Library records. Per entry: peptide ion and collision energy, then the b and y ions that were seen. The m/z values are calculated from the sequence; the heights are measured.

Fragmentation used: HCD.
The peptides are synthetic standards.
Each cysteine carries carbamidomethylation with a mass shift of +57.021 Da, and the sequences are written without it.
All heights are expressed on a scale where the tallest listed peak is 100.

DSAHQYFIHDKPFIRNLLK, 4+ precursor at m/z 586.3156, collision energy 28
{147.113, 43} "y1"
{187.144, 13} "y3++"
{203.066, 7} "b2"
{411.162, 14} "b4"
{448.211, 8} "b11+++"
{460.942, 42} "y11+++"
{500.819, 8} "y8++"
{564.866, 20} "y9++"
{567.279, 13} "b14+++"
{602.014, 8} "y14+++"
{607.765, 14} "b10++"
{622.380, 26} "y10++"
{644.700, 18} "y15+++"
{671.812, 15} "b11++"
{690.386, 48} "y16+++"
{695.022, 33} "b17+++"
{702.284, 11} "b6"
{714.065, 20} "y17+++"
{732.716, 100} "b18+++"
{747.451, 11} "y12++"
{849.353, 22} "b7"
{902.517, 7} "y14++"
{962.437, 11} "b8"
{1000.630, 7} "y8"

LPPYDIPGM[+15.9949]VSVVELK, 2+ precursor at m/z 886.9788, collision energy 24
{147.113, 3} "y1"
{211.144, 23} "b2"
{260.197, 6} "y2"
{308.197, 1} "b3"
{389.239, 4} "y3"
{471.260, 3} "b4"
{488.308, 4} "y4"
{537.797, 1} "y10++"
{586.287, 16} "b5"
{674.408, 1} "y6"
{699.371, 42} "b6"
{781.910, 19} "y14++"
{830.437, 100} "y15++"
{977.534, 2} "y9"
{1074.586, 59} "y10"
{1099.549, 1} "b10"
{1187.670, 10} "y11"
{1285.650, 3} "b12"
{1302.697, 4} "y12"
{1465.761, 1} "y13"
{1562.813, 21} "y14"

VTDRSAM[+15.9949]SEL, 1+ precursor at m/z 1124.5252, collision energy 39
{201.123, 34} "b2"
{261.145, 8} "y2"
{316.150, 17} "b3"
{348.177, 8} "y3"
{472.251, 100} "b4"
{559.283, 35} "b5"
{630.321, 18} "b6"

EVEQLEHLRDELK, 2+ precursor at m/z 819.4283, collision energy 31
{147.113, 37} "y1"
{229.118, 50} "b2"
{260.197, 50} "y2"
{358.161, 14} "b3"
{389.239, 16} "y3"
{486.219, 10} "b4"
{504.266, 9} "y4"
{567.799, 10} "b9++"
{576.822, 12} "y9++"
{599.304, 12} "b5"
{625.312, 13} "b10++"
{640.852, 41} "y10++"
{660.367, 51} "y5"
{689.833, 100} "b11++"
{705.373, 80} "y11++"
{746.376, 69} "b12++"
{754.907, 34} "y12++"
{773.452, 42} "y6"
{865.405, 32} "b7"
{910.510, 96} "y7"
{1039.553, 92} "y8"
{1134.590, 13} "b9"
{1152.637, 55} "y9"
{1249.617, 27} "b10"
{1280.696, 32} "y10"
{1378.660, 16} "b11"
{1409.738, 35} "y11"
{1491.744, 14} "b12"